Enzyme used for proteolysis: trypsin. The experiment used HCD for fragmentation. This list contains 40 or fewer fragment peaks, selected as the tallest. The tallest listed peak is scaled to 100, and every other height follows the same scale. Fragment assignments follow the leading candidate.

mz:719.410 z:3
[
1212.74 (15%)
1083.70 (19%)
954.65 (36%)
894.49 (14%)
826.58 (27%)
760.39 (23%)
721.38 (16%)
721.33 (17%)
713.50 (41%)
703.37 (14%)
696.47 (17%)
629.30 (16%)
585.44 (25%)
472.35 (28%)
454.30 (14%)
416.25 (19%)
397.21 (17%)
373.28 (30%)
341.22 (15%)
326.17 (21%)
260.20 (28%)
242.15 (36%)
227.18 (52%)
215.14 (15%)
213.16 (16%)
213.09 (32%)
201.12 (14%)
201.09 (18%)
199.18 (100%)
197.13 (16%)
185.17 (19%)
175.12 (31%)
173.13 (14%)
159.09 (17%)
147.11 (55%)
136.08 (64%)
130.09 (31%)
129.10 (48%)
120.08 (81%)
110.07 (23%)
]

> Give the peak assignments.
129.10 is y1-H2O+, 130.09 is y1-NH3+, 136.08 is Imm-Y, 147.11 is y1+, 185.17 is int(IV-CO), 199.18 is a2+, 201.09 is int(AE), 213.09 is int(PD), 213.16 is int(IV), 227.18 is b2+, 242.15 is int(IQ), 260.20 is y2+, 326.17 is int(PDL), 341.22 is int(QIV), 373.28 is y3+, 397.21 is int(PDLA), 454.30 is int(IQIV), 472.35 is y4+, 585.44 is y5+, 696.47 is y6-NH3+, 713.50 is y6+, 760.39 is b7+, 826.58 is y7+, 954.65 is y9+, 1083.70 is y10+, 1212.74 is y11+

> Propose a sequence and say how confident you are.
#1 LIASYPDLAEEGAIQIVIIK	very high, 99%